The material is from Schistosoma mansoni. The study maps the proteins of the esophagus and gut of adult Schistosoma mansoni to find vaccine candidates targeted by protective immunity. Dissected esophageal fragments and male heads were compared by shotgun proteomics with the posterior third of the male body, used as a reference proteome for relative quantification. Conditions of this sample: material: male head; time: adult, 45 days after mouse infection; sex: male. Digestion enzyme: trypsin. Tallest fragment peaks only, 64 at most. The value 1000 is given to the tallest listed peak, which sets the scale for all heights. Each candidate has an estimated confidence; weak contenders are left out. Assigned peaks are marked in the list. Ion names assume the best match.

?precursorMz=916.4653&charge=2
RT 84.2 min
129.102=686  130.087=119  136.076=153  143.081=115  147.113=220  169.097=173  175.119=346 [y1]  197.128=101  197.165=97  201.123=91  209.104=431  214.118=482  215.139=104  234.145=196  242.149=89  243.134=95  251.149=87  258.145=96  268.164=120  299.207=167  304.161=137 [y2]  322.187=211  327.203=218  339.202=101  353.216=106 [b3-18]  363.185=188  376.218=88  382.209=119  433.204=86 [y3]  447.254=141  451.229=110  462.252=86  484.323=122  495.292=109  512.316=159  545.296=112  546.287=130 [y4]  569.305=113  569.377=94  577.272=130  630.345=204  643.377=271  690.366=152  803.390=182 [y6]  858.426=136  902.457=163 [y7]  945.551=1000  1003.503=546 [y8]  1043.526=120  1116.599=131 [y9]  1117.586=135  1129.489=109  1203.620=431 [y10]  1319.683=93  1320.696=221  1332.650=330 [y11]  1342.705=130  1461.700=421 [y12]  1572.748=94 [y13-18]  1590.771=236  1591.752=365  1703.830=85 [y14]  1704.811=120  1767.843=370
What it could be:
* KLEEESLTVQEIEER | 99%
Modified residues: none
Calculated mass: 1830.9211 Da
Share of listed intensity explained: 25%
Bonds covered: 12 of 14
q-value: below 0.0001
Protein: Putative tetratricopeptide protein (G4VA50)
Protein positions: 50-64
Organism: Schistosoma mansoni
Order not fixed by the main ion series: L2-E3, Q10-E11
Likely interfering peptide: KGVNLPGAHVDLPAVSEK, 2+, precursor 916.01. Ions: y1 147.113, y3 363.185, y4 462.252, b5 512.316, y6 630.345